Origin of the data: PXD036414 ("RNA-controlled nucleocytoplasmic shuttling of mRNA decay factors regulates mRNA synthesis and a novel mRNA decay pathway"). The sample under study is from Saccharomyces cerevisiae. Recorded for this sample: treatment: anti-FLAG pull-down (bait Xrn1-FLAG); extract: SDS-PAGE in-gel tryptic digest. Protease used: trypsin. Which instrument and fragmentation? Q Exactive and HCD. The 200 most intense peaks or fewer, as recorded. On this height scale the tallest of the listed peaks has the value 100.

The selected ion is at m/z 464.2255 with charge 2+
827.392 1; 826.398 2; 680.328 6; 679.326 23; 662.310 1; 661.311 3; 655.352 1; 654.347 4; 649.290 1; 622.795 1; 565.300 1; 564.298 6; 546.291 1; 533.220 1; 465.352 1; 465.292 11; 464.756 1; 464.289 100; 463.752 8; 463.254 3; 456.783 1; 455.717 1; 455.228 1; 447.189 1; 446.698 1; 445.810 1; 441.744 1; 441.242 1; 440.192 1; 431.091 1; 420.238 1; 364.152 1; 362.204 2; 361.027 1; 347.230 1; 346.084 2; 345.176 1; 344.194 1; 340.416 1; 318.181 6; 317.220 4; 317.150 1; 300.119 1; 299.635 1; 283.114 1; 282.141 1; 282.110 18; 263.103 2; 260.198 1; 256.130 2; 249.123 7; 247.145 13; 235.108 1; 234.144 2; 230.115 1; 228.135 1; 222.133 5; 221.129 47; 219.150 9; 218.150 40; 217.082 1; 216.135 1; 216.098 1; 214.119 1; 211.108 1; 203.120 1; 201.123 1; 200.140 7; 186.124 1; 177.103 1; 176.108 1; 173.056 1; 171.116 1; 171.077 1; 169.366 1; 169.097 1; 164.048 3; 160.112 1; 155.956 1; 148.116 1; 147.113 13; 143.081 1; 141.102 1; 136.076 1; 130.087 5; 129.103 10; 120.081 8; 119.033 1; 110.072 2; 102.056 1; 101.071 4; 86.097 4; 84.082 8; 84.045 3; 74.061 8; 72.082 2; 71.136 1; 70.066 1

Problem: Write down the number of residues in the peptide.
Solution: A total of 8 residues.

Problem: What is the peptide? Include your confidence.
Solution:
- TFDTTQSK (99%)

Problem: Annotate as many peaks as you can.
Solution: 147.113 = y1; 234.144 = y2; 362.204 = y3; 564.298 = y5; 679.326 = y6; 826.398 = y7; 249.123 = b2; 364.152 = b3; 129.103 = y1-H2O; 130.087 = y1-NH3; 216.135 = y2-H2O; 344.194 = y3-H2O; 345.176 = y3-NH3; 546.291 = y5-H2O; 661.311 = y6-H2O; 447.189 = b4-H2O; 74.061 = a1; 221.129 = a2; 216.098 = QS internal; 217.082 = DT internal; 230.115 = TQ internal; 235.108 = FD-CO internal; 263.103 = FD internal; 84.045 = Q-NH3 immonium; 84.082 = K-NH3 immonium; 101.071 = Q immonium; 120.081 = F immonium; 148.116 = y1+i; 222.133 = a2+i; 565.300 = y5+i; 662.310 = y6-H2O+i; 680.328 = y6+i

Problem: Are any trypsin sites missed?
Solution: Missed sites: 0.

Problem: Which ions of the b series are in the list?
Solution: b2 and b3.

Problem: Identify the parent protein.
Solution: Hexokinase-1 (HXK1, P04806), residues 104 to 111 (shared; other genes: 1).

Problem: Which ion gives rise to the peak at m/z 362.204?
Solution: m/z 362.204 is due to y3, that is, the last 3 residues (QSK), charge 1+.